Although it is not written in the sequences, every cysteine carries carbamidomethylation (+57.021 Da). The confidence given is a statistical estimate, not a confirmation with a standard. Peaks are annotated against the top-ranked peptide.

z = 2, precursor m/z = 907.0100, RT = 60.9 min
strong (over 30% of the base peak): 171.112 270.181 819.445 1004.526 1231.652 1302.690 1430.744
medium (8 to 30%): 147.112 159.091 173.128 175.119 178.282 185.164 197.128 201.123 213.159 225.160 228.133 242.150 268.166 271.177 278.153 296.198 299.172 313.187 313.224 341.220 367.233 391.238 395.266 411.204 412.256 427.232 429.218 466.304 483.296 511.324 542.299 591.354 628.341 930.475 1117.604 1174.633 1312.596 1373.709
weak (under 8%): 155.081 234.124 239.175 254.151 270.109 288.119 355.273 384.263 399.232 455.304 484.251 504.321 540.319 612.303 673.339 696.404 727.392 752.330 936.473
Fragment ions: 147.112 (y1); 278.153 (y2); 391.238 (y3); 504.321 (y4); 591.354 (y5); 819.445 (y7); 1004.526 (y9); 1117.604 (y10); 1174.633 (y11); 1231.652 (y12); 1302.690 (y13); 1430.744 (y15); 171.112 (b2); 270.181 (b3); 511.324 (b6); 696.404 (b9); 930.475 (y8-NH3); 173.128 (internal SL-CO); 185.164 (internal VL-CO); 201.123 (internal SL); 213.159 (internal VL); 228.133 (internal GGI); 242.150 (internal LGA); 299.172 (internal IGQ); 313.187 (internal LGAA); 341.220 (internal AVLG); 429.218 (internal PMSL); 542.299 (internal PMSLL); 673.339 (internal PMSLLM)
Best hit: VAVLGAAGGIGQPMSLLMK (almost certain, 99%)
PTMs: none; Precursor error: +2.9 ppm; Matched intensity: 66%; Cleavages seen: 14 of 18; Neutral mass: 1812.005 Da; Order not fixed by the main ion series: V1-A2, G5-A6, G11-Q12, P13-M14

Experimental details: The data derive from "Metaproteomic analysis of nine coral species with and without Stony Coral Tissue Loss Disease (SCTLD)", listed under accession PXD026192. The sample: organism: Meandrina meandrites; material: coral nubbin (tissue with skeleton). For digestion, trypsin was used. What were the spectra measured on? Orbitrap Fusion Lumos.